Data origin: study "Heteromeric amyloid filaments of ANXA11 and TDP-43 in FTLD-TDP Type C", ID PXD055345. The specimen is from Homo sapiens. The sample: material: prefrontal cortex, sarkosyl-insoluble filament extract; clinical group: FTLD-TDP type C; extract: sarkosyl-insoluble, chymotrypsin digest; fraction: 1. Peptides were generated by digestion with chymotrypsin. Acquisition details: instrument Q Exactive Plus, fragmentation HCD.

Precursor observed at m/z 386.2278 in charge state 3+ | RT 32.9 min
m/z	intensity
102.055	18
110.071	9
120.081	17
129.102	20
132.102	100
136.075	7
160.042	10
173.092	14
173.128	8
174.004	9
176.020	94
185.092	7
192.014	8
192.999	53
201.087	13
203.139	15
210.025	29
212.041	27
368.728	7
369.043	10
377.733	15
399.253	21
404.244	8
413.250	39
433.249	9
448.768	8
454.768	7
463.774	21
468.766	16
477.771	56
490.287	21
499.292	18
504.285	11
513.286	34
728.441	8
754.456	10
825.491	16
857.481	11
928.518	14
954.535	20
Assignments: 132.102 -> y1+; 203.139 -> y2+; 185.092 -> b2+; 754.456 -> b7+; 377.733 -> b7++; 825.491 -> b8+; 413.250 -> b8++; 954.535 -> b9+; 477.771 -> b9++; 513.286 -> b10++; 368.728 -> b7-H2O++; 404.244 -> b8-H2O++; 468.766 -> b9-H2O++; 504.285 -> b10-H2O++; 173.092 -> internal-TA; 201.087 -> internal-AE; 102.055 -> imm E
Candidate sequences: {"PSKRITAAEAL": "99%"}
Mass error: +0.3 ppm
Share of listed intensity explained: 48%
From protein: Calcium/calmodulin-dependent protein kinase type II subunit alpha (CAMK2A, Q9UQM7)
Residues: 256-266
Organism: Homo sapiens
Precursor neutral mass: 1155.662 Da
Peptide ends: one end was not made by the enzyme
Order not fixed by the main ion series: P1-S2, K3-A7